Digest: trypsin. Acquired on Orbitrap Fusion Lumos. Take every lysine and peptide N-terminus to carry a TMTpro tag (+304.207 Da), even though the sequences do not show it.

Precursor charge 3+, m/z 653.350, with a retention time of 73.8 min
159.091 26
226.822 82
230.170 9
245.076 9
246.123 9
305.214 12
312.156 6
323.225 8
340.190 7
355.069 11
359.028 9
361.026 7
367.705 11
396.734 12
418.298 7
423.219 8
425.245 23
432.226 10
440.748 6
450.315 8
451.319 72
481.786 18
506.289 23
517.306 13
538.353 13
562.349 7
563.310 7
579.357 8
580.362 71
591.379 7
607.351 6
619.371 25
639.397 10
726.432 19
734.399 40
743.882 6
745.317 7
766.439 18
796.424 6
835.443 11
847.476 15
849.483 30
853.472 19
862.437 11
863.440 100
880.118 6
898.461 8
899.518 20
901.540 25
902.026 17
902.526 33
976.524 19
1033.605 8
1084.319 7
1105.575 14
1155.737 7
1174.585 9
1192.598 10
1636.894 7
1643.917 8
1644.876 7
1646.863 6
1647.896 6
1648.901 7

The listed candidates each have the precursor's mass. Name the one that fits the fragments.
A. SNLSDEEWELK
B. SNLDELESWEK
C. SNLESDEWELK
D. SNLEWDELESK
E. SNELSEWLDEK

Select B (SNLDELESWEK). The counts of b and y ions that match are 3 for A, 11 for B, 4 for C, 4 for D and 4 for E.

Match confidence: 0.99
Peak annotations:
- 451.319: y1+
- 580.362: y2+
- 766.439: y3+
- 853.472: y4+
- 506.289: b2+
- 619.371: b3+
- 734.399: b4+
- 863.440: b5+
- 976.524: b6+
- 1105.575: b7+
- 1192.598: b8+
- 562.349: y2-H2O+
- 1174.585: b8-H2O+
- 591.379: a3+
- 835.443: a5+
- 245.076: internal DE
- 159.091: Imm-W
- 305.214: whole tag